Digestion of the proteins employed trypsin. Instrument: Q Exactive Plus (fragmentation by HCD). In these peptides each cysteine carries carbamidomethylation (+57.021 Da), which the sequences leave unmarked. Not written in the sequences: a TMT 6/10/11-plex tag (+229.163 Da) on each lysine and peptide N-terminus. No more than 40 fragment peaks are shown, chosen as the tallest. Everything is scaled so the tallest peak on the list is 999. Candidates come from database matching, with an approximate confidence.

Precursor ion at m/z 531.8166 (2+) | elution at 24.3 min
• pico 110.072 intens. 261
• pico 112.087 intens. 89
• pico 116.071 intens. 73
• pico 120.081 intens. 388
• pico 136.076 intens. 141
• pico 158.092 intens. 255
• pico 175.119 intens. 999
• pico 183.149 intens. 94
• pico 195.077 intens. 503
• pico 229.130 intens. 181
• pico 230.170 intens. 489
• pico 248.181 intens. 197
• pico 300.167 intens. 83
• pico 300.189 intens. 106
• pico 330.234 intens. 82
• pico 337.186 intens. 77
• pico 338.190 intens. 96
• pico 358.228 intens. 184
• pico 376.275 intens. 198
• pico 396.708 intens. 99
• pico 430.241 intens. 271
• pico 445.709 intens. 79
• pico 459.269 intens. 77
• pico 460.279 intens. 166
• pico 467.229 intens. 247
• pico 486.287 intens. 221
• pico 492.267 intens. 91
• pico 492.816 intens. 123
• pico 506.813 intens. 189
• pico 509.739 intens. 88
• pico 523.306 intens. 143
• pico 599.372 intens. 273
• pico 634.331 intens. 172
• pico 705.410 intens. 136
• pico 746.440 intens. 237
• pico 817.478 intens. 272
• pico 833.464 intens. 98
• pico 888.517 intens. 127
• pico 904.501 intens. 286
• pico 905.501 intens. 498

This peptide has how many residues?
7 residues long.

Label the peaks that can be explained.
175.119 -> y_1 | 705.410 -> y_6 | 358.228 -> b_1 | 486.287 -> b_2 | 599.372 -> b_3 | 746.440 -> b_4 | 817.478 -> b_5 | 888.517 -> b_6 | 158.092 -> y_1-NH3 | 229.130 -> y_2-NH3 | 300.167 -> y_3-NH3 | 330.234 -> a_1 | 523.306 -> precursor-NH3++ | 112.087 -> imm R-NH3 | 120.081 -> imm F | 230.170 -> cleaved tag

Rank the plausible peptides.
{"QQLFAAR": "99%"}

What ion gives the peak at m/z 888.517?
The peak at m/z 888.517 comes from b_6, that is, the first 6 residues (QQLFAA), charge 1+.

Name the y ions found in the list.
y1 and y6.